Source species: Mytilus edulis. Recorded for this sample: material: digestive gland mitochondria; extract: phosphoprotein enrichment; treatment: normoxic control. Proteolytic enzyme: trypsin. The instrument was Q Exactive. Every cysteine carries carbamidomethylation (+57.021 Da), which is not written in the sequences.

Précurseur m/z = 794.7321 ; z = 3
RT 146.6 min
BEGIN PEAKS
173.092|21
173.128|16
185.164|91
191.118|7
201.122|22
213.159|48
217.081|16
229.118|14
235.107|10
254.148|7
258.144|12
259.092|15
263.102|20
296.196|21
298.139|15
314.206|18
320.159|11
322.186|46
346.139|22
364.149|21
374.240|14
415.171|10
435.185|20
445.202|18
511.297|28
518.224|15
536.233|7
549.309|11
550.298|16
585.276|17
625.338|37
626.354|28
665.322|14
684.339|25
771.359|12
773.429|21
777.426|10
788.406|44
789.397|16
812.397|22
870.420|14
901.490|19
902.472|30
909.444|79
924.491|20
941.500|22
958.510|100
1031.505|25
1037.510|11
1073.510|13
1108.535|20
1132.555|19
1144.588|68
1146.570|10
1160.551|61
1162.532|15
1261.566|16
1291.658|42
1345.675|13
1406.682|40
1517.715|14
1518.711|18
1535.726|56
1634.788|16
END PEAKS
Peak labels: 173.09 int(TA), 173.13 int(VT-28), 185.16 a2, 201.12 int(VT), 213.16 b2, 217.08 int(DT), 229.12 int(VE), 235.11 int(FD-28), 258.14 y2-17, 263.10 int(FD), 296.20 b3-18, 314.21 b3, 320.16 int(TAF), 346.14 int(FDT-18), 364.15 int(FDT), 374.24 y3, 415.17 int(YNH), 435.19 int(TAFD), 511.30 y4, 625.34 y5, 788.41 y6, 901.49 y7, 958.51 y8, 1073.51 b10-18, 1144.59 y9, 1291.66 y10, 1406.68 y11, 1517.72 y12-18, 1518.71 y12-17, 1535.73 y12, 1634.79 y13
Possible peptides:
1) LVTAFDTVEDFWGLYNHVQK [0.99]
Calculated monoisotopic mass: 2381.1692 Da
Error: +2.2 ppm
Bonds covered: 13 of 19
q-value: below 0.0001
Source protein: EIF4E (MEDL_13119, A0A8S3QVG6)
Location: 65-84
Protein's organism: Mytilus edulis
Measured neutral mass: 2381.174 Da
Order taken from the database: L1-V2, A4-T7, V18-K20